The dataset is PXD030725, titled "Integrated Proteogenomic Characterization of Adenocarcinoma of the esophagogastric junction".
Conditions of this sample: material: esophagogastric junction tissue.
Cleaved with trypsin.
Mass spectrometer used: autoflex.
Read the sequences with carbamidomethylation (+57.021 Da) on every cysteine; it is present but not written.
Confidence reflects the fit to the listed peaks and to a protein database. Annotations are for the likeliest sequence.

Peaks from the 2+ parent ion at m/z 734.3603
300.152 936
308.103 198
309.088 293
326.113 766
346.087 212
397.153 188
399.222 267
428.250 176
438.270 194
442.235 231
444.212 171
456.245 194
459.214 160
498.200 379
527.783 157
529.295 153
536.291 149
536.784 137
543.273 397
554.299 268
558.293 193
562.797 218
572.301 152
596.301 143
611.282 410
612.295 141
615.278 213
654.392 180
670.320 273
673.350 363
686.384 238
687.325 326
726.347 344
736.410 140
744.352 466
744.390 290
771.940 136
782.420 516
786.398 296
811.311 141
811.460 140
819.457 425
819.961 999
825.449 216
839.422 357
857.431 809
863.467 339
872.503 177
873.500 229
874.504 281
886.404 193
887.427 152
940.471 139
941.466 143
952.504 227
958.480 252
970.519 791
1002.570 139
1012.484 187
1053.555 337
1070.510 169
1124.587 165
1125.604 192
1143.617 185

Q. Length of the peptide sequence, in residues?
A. Residue count: 15.

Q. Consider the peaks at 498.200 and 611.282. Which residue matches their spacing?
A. A difference of 113.082 is observed; it matches leucine or isoleucine (L/I), residue mass 113.084.

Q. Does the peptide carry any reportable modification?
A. No modification to report.

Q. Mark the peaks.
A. {"y2": 326.113, "y3": 397.153, "y4": 498.200, "y5": 611.282, "y10": 1012.484, "b3": 300.152, "b4": 399.222, "b5": 456.245, "b6": 543.273, "b8": 687.325, "b9": 744.352, "b10": 857.431, "b11": 970.519, "y2-H2O": 308.103, "b9-H2O": 726.347, "b10-H2O": 839.422, "b11-H2O": 952.504, "b12-H2O": 1053.555, "b13-H2O": 1124.587, "a5": 428.250}

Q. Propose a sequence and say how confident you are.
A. ALDVGSGSGILTACF
Probability: 0.99

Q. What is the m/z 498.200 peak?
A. The identity of the m/z 498.200 peak is y4: the last 4 residues (TACF), charge 1+.

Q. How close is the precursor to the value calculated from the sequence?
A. Using the theoretical m/z of 734.3610, one obtains an error of -1.0 ppm.

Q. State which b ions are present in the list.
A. b3, b4, b5, b6, b8, b9, b10 and b11.

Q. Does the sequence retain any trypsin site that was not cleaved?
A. No, none.